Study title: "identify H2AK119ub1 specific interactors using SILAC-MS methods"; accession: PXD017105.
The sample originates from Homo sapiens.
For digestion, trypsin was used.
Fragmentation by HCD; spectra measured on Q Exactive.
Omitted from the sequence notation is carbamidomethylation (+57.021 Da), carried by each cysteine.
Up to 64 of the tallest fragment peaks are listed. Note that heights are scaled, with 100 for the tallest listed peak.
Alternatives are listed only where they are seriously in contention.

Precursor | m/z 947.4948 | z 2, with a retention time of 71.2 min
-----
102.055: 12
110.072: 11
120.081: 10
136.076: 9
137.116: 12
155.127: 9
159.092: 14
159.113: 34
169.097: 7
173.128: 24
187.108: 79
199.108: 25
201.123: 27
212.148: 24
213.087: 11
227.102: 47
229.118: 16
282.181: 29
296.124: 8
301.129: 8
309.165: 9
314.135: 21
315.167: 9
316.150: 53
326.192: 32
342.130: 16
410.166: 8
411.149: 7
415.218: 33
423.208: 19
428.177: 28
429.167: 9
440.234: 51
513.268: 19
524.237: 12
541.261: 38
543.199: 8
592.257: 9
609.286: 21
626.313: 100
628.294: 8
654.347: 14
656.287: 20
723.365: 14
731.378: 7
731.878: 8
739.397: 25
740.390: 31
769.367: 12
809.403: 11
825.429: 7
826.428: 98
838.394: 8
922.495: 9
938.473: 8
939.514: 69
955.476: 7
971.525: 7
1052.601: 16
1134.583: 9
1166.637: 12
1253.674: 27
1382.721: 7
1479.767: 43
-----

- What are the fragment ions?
  102.055: Imm-E | 137.116: y1-H2O | 155.127: y1 | 159.092: Imm-W | 159.113: a2 | 169.097: b2-H2O | 173.128: int. SI-CO | 187.108: b2 | 199.108: int. PE-CO | 201.123: int. SI | 212.148: y2 | 213.087: int. DP | 227.102: int. PE | 229.118: int. ID | 282.181: b3-H2O | 296.124: int. PES-H2O | 301.129: int. WN | 309.165: y3-NH3 | 314.135: int. PES | 315.167: int. SNI | 316.150: int. SID | 326.192: y3 | 342.130: int. DPE | 415.218: b4 | 423.208: y4-NH3 | 428.177: int. PESN | 440.234: y4 | 541.261: int. PESNI | 609.286: y5-NH3 | 626.313: y5 | 654.347: int. PESNII | 731.378: y13-H2O++ | 731.878: y13-NH3++ | 739.397: y6 | 740.390: y13++ | 809.403: y7-NH3 | 826.428: y7 | 922.495: y8-NH3 | 939.514: y8 | 955.476: b9 | 1052.601: y9 | 1166.637: y10 | 1253.674: y11 | 1382.721: y12 | 1479.767: y13

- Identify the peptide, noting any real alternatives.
  VSIDPESNIISIWNNGK[Label:13C(6)15N(2)] - 0.99